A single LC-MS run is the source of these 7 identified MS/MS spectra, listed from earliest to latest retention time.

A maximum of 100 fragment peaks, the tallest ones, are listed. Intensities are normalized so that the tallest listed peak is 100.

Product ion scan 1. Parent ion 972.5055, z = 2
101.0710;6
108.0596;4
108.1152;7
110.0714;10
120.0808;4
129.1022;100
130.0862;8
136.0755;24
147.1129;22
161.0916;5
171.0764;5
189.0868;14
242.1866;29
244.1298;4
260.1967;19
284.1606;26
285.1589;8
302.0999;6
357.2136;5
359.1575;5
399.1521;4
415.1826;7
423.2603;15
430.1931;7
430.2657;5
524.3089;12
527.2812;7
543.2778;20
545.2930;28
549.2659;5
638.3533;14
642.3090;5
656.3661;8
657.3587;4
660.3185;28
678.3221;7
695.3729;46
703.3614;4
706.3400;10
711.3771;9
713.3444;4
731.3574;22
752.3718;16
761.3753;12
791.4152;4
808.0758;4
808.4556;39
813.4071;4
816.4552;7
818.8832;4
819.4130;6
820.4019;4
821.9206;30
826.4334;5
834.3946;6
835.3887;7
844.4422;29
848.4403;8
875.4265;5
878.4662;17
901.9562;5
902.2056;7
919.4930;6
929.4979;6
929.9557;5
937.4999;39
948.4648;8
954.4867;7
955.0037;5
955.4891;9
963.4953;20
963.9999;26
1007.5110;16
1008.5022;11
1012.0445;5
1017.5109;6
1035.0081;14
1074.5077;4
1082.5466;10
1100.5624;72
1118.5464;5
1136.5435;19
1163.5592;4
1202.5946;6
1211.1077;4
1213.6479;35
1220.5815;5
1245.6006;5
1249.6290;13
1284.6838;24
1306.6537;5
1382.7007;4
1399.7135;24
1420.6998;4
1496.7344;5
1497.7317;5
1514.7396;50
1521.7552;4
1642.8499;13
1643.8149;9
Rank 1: STLKDDALYELGNTYIK
Reliability: confident
Alternatives: none close
Share of listed intensity explained: 77%
Labelled peaks:
mz,ion
147.1129,y1 +K
260.1967,y2 +I
423.2603,y3 +Y
524.3089,y4 +T
638.3533,y5 +N
695.3729,y6 +G
808.4556,y7 +L
937.4999,y8 +E
1100.5624,y9 +Y
1213.6479,y10 +L
1284.6838,y11 +A
1399.7135,y12 +D
1514.7396,y13 +D
821.9206,y14²⁺ +K
878.4662,y15²⁺ +L
189.0868,b2 +ST
430.2657,b4 +LK
545.2930,b5 +D
660.3185,b6 +D
731.3574,b7 +A
844.4422,b8 +L
1007.5110,b9 +Y
1136.5435,b10 +E
1249.6290,b11 +L
1306.6537,b12 +G
1420.6998,b13 +N
1521.7552,b14 +T
761.3753,b14²⁺
129.1022,y1-H2O
130.0862,y1-NH3
242.1866,y2-H2O
919.4930,y8-H2O
1082.5466,y9-H2O
1496.7344,y13-H2O
813.4071,y14-NH3²⁺
171.0764,b2-H2O
284.1606,b3-H2O
527.2812,b5-H2O
642.3090,b6-H2O
713.3444,b7-H2O
826.4334,b8-H2O
1118.5464,b10-H2O
752.3718,b14-H2O²⁺
834.3946,b15-NH3²⁺
161.0916,a2
703.3614,a7
963.4953,prec-H2O²⁺
244.1298,internal-KD
302.0999,internal-DDA
357.2136,internal-LKD
359.1575,internal-KDD
415.1826,internal-DDAL
430.1931,internal-KDDA
136.0755,Y immonium
963.9999,prec-H2O²⁺ 13C
1497.7317,y13-H2O 13C

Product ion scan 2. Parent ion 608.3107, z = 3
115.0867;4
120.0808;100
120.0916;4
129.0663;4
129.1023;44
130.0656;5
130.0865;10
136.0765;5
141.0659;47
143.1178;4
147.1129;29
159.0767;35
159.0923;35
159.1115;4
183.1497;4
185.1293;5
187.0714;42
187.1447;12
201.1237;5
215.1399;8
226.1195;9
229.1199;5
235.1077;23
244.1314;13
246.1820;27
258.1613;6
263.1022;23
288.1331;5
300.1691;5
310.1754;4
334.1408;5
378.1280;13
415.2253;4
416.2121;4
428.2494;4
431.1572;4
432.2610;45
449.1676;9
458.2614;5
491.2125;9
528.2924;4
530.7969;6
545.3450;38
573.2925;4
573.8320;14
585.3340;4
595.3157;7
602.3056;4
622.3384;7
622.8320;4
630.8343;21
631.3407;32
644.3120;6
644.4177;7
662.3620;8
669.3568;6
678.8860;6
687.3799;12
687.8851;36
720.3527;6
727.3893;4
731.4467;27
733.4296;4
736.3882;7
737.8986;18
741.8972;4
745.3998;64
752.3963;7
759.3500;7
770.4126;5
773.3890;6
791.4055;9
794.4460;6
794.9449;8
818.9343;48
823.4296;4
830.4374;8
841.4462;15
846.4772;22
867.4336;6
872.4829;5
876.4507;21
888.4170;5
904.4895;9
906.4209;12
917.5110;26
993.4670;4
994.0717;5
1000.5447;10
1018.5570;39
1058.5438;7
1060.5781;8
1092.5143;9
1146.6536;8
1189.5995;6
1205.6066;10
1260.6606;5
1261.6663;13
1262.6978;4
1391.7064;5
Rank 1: ADFDLDKTADSVIWVK
Reliability: fairly confident
Alternatives: none close
Share of listed intensity explained: 69%
Labelled peaks:
mz,ion
147.1129,y1 +K
246.1820,y2 +V
432.2610,y3 +W
545.3450,y4 +I
644.4177,y5 +V
731.4467,y6 +S
846.4772,y7 +D
917.5110,y8 +A
1018.5570,y9 +T
1146.6536,y10 +K
573.8320,y10²⁺
631.3407,y11²⁺ +D
687.8851,y12²⁺ +L
745.3998,y13²⁺ +D
818.9343,y14²⁺ +F
876.4507,y15²⁺ +D
187.0714,b2 +AD
334.1408,b3 +F
449.1676,b4 +D
906.4209,b8
129.1023,y1-H2O
130.0865,y1-NH3
415.2253,y7-NH3²⁺
1000.5447,y9-H2O
622.3384,y11-H2O²⁺
622.8320,y11-NH3²⁺
678.8860,y12-H2O²⁺
736.3882,y13-H2O²⁺
431.1572,b4-H2O
888.4170,b8-H2O
159.0767,a2
602.3056,prec-H2O³⁺
201.1237,internal-DL-CO
229.1199,internal-DL
235.1077,internal-DF-CO
244.1314,internal-DK
263.1022,internal-DF
300.1691,internal-IW
378.1280,internal-DFD
416.2121,internal-DKTA
458.2614,internal-LDKT
491.2125,internal-DFDL
120.0808,F immonium
159.0923,W immonium

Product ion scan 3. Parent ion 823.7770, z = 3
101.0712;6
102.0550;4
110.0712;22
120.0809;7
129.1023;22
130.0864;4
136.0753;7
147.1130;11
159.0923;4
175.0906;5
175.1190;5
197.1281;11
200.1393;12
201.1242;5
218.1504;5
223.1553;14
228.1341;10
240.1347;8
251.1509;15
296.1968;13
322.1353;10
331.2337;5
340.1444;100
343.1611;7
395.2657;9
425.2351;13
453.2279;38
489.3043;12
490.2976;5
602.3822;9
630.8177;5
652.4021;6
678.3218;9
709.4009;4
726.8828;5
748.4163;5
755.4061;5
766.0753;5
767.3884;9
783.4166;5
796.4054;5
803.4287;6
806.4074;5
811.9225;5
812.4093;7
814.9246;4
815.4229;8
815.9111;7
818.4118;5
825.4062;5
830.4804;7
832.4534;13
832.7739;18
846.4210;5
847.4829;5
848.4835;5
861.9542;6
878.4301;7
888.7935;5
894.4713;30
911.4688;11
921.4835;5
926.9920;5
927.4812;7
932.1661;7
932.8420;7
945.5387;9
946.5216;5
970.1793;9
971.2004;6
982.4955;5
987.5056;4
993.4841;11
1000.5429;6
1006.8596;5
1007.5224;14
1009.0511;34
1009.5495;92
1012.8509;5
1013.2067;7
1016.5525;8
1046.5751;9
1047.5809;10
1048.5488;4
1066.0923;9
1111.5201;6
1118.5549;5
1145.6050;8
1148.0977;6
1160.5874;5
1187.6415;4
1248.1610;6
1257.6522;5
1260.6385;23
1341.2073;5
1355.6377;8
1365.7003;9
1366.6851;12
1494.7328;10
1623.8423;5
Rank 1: AMHIPVVVKEGYEADDIIGTLAK
Reliability: confident
Alternatives: none close
Share of listed intensity explained: 41%
Labelled peaks:
mz,ion
147.1130,y1 +K
218.1504,y2 +A
331.2337,y3 +L
489.3043,y5 +GT
602.3822,y6 +I
945.5387,y9 +DDI
1016.5525,y10 +A
1145.6050,y11 +E
1365.7003,y13 +GY
1494.7328,y14 +E
811.9225,y15²⁺ +K
1009.0511,y19²⁺
340.1444,b3 +AMH
453.2279,b4 +I
748.4163,b7 +PVV
847.4829,b8 +V
129.1023,y1-H2O
130.0864,y1-NH3
200.1393,y2-H2O
201.1242,y2-NH3
1000.5429,y19-NH3²⁺
322.1353,b3-H2O
982.4955,b18-NH3²⁺
175.0906,a2
425.2351,a4
296.1968,internal-PVV
395.2657,internal-PVVV
652.4021,internal-PVVVKE
102.0550,E immonium
110.0712,H immonium
136.0753,Y immonium
848.4835,b8 13C

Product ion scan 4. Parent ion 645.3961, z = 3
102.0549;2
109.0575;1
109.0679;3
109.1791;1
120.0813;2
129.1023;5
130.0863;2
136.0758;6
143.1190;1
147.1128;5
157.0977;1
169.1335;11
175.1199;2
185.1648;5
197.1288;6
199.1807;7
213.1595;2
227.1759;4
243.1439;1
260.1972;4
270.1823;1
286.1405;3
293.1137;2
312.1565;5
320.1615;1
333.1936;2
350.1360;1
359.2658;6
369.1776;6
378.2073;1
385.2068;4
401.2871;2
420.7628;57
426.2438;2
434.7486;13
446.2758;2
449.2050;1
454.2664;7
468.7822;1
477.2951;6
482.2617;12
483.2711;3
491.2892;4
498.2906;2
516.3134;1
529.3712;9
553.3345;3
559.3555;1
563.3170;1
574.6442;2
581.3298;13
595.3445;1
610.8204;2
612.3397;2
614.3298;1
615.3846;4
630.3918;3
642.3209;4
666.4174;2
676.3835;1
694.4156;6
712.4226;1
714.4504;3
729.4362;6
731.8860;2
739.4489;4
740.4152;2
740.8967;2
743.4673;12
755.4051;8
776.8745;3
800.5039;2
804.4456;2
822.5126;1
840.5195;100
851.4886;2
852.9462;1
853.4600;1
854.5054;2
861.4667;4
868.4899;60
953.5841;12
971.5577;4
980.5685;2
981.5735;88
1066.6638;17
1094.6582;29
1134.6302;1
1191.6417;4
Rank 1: LLIRNEELIPVDGIVLK
Reliability: confident
Alternatives: none close
Share of listed intensity explained: 79%
Labelled peaks:
mz,ion
147.1128,y1 +K
260.1972,y2 +L
359.2658,y3 +V
529.3712,y5 +GI
743.4673,y7 +VD
840.5195,y8 +P
420.7628,y8²⁺
854.5054,y15²⁺
227.1759,b2 +LL
739.4489,b6
868.4899,b7 +E
434.7486,b7²⁺
981.5735,b8 +L
491.2892,b8²⁺
1094.6582,b9 +I
129.1023,y1-H2O
130.0863,y1-NH3
822.5126,y8-H2O
199.1807,a2
953.5841,a8
1066.6638,a9
169.1335,internal-PV-CO
185.1648,internal-IV-CO
197.1288,internal-PV
213.1595,internal-IV
270.1823,internal-GIV
286.1405,internal-DGI
312.1565,internal-PVD
369.1776,internal-PVDG
385.2068,internal-VDGI
482.2617,internal-PVDGI
581.3298,internal-PVDGIV
102.0549,E immonium

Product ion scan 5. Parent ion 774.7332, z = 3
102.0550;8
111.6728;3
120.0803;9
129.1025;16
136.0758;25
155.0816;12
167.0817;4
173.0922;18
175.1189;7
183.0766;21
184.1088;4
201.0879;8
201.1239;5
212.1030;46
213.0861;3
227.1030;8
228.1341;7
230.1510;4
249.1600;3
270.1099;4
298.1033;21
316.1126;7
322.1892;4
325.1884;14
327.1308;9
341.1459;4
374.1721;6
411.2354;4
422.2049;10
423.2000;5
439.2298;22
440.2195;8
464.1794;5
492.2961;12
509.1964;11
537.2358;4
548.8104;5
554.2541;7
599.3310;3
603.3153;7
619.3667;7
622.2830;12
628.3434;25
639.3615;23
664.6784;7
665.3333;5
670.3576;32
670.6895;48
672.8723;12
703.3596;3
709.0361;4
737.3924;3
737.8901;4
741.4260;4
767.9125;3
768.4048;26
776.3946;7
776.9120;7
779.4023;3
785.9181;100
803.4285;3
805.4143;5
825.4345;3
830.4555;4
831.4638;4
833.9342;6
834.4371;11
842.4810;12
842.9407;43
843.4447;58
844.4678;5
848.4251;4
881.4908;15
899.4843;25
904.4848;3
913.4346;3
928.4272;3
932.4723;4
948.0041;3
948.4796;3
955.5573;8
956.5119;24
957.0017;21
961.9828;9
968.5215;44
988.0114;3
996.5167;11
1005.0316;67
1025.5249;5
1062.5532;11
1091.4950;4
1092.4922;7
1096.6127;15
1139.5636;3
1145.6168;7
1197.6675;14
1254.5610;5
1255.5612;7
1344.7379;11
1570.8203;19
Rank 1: GDHLPSGTYYYILTIPELNR
Reliability: fairly confident
Alternatives: none close
Share of listed intensity explained: 14%
Labelled peaks:
mz,ion
175.1189,y1 +R
628.3434,y5
741.4260,y6 +I
842.4810,y7 +T
955.5573,y8 +L
423.2000,b4
212.1030,b4²⁺
928.4272,b9
1091.4950,b10 +Y
1254.5610,b11 +Y
825.4345,y7-NH3
374.1721,b8-H2O²⁺
537.2358,b10-H2O²⁺
102.0550,E immonium
136.0758,Y immonium
1255.5612,b11 13C

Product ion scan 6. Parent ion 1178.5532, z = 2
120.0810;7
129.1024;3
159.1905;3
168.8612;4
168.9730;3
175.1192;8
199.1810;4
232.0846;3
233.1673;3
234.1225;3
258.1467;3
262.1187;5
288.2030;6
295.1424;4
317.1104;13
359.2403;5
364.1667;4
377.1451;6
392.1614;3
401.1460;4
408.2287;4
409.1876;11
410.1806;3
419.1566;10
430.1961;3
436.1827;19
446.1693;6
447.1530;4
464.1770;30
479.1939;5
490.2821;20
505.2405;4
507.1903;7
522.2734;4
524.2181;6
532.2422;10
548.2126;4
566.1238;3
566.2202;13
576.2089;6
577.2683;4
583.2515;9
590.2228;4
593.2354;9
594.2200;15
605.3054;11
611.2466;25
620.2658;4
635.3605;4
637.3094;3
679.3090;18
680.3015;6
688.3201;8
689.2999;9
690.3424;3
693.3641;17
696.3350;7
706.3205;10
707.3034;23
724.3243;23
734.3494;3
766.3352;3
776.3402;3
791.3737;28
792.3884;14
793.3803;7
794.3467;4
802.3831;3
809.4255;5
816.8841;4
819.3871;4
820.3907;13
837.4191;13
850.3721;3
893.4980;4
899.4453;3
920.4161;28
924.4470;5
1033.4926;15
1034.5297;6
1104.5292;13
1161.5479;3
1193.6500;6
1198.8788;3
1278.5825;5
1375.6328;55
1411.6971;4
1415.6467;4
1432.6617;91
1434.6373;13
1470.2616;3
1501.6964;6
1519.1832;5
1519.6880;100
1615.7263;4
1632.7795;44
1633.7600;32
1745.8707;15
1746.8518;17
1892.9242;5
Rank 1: SDNFFLLSGPC[+71.0371]AIEGEDMALR
Reliability: fairly confident
Alternatives: none close
Labelled peaks:
mz,ion
175.1192,y1 +R
288.2030,y2 +L
359.2403,y3 +A
490.2821,y4 +M
605.3054,y5 +D
734.3494,y6 +E
791.3737,y7 +G
920.4161,y8 +E
1033.4926,y9 +I
1104.5292,y10 +A
1278.5825,y11 +C[+71.0371]
1375.6328,y12 +P
688.3201,y12²⁺
1432.6617,y13 +G
1519.6880,y14 +S
1632.7795,y15 +L
816.8841,y15²⁺
1745.8707,y16 +L
1892.9242,y17 +F
317.1104,b3 +SDN
464.1770,b4 +F
611.2466,b5 +F
724.3243,b6 +L
837.4191,b7 +L
924.4470,b8 +S
679.3090,y12-H2O²⁺
1415.6467,y13-NH3
446.1693,b4-H2O
447.1530,b4-NH3
593.2354,b5-H2O
594.2200,b5-NH3
706.3205,b6-H2O
707.3034,b6-NH3
820.3907,b7-NH3
436.1827,a4
583.2515,a5
696.3350,a6
234.1225,internal-NF-CO
258.1467,internal-LSG
262.1187,internal-NF
295.1424,internal-FF
377.1451,internal-DNF
408.2287,internal-FFL
409.1876,internal-NFF
522.2734,internal-NFFL
524.2181,internal-DNFF
120.0810,F immonium

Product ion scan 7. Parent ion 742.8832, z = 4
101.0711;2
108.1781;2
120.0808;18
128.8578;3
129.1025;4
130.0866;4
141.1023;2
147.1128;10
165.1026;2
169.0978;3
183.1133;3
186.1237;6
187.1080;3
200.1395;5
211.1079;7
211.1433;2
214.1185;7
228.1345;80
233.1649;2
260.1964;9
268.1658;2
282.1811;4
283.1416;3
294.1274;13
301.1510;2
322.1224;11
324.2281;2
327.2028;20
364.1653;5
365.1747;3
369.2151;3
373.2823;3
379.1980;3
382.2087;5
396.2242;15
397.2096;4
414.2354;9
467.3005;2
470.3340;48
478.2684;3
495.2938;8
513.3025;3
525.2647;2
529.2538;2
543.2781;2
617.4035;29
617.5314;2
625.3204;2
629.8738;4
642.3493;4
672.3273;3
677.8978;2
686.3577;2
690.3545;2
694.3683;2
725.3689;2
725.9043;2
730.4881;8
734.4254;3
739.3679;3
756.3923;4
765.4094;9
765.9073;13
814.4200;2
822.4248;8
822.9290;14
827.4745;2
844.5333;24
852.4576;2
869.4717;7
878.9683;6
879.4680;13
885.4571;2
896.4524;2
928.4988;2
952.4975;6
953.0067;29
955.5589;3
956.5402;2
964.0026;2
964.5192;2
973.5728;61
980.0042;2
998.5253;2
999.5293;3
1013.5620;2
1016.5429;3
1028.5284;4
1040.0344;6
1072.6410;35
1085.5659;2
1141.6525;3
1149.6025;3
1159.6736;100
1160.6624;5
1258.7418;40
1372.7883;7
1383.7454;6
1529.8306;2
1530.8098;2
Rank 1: APIMMQQLEAVLGKDAFKEGMQEYIK
Reliability: fairly confident
Alternatives: none close
Share of listed intensity explained: 11%
Labelled peaks:
mz,ion
147.1128,y1 +K
260.1964,y2 +I
822.4248,y14²⁺
928.4988,y16²⁺ +VL
964.0026,y17²⁺ +A
1028.5284,y18²⁺ +E
896.4524,y23³⁺
169.0978,b2 +AP
282.1811,b3 +I
672.3273,b6 +MMQ
129.1025,y1-H2O
130.0866,y1-NH3
141.1023,a2
101.0711,Q immonium
120.0808,F immonium
822.9290,y14²⁺ 13C
Likely also present: INVSVENIFPLIK/2 at m/z 743.44, with b2 228.1345, b3 327.2028, y3 373.2823, b4 414.2354, y4 470.3340, b5 513.3025, y5 617.4035, b6 642.3493, y6 730.4881, b7 756.3923, y7 844.5333, b8 869.4717, y8 973.5728, b9 1016.5429, y9 1072.6410, y10 1159.6736, y11 1258.7418, y12 1372.7883

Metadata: The study's record names Cellulophaga lytica and Pseudosulfitobacter pseudonitzschiae. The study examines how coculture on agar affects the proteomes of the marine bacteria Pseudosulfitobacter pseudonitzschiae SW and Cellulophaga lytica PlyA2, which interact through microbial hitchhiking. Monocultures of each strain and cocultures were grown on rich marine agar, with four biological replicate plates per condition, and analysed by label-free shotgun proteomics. The digestion used trypsin. Precursors were fragmented using HCD; instrument: Orbitrap Exploris 480.